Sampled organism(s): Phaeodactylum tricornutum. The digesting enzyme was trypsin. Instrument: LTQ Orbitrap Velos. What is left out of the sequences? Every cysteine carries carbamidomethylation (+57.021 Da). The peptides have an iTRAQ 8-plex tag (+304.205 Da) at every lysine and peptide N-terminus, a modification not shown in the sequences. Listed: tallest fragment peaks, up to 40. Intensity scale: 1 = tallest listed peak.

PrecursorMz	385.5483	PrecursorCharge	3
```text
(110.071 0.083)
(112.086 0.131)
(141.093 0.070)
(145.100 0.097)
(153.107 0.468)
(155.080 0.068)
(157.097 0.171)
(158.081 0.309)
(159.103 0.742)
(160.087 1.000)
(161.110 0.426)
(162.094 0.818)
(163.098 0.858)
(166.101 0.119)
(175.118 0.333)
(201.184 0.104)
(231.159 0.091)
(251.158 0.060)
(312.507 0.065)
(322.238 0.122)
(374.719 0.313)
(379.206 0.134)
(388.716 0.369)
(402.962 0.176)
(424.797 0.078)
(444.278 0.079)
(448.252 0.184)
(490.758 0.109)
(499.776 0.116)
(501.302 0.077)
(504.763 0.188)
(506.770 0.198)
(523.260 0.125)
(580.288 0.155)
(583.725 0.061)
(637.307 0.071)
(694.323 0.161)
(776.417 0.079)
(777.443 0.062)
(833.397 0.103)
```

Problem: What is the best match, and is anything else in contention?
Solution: RGGGGSFGR (high, 99%)

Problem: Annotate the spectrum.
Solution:
| m/z | ion |
|---|---|
| 388.716 | b6++ |
| 175.118 | y1 |
| 694.323 | y8 |
| 580.288 | y6 |
| 379.206 | y3 |
| 112.086 | imm(R-NH3) |
| 523.260 | y5 |
| 490.758 | b8++ |
| 231.159 | b1++ |
| 776.417 | b6 |
| 501.302 | b2-NH3 |
| 637.307 | y7 |
| 251.158 | b2-NH3++ |

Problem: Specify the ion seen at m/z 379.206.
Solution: The ion observed at m/z 379.206 is y3. It represents the last 3 residues (FGR), charge 1+.